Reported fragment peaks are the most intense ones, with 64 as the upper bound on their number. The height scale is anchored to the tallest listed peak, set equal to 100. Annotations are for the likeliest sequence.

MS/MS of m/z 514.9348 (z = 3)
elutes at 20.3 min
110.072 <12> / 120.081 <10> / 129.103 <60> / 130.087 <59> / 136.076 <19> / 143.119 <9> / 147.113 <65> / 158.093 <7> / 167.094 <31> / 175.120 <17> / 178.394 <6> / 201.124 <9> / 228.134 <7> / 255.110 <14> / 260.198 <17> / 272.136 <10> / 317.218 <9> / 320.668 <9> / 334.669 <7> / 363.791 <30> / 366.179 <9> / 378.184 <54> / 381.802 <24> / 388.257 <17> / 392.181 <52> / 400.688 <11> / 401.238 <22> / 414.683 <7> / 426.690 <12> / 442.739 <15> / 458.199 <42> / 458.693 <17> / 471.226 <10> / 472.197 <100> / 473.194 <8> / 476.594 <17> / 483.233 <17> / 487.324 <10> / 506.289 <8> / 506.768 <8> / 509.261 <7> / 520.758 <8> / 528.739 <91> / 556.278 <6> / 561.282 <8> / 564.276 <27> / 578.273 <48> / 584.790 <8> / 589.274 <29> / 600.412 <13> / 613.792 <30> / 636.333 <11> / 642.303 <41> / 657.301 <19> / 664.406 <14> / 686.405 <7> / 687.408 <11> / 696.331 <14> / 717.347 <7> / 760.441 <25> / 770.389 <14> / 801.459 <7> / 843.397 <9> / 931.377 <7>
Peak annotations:
b7 2+	472.197
b8 2+	528.739
y1	147.113
y1-H2O	129.103
y1-NH3	130.087
b6 2+	392.181
b9 2+	578.273
b11 2+	642.303
b10 2+	613.792
b5	589.274
y7	760.441
immonium Y	136.076
y2	260.198
y4	388.257
y12 3+	476.594
b2-NH3	255.110
y6	600.412
immonium H	110.072
y11 2+	636.333
b2	272.136
y5	487.324
y3	317.218
a5	561.282
int. VAG	228.134
precursor-NH3 3+	509.261
Best hit: DRPYGH[Carbamidomethyl]C[Carbamidomethyl]LVAGLK
Reliability: 75%
Observed mass: 1541.783 Da

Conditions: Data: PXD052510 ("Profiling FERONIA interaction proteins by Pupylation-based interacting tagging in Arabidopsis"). Derived from Arabidopsis thaliana. Sample conditions: strain: Col-0; extract: anti-FLAG immunoprecipitation of pupylated proteins. Peptides were generated by digestion with trypsin. Data were collected with HCD fragmentation on Orbitrap Fusion Lumos.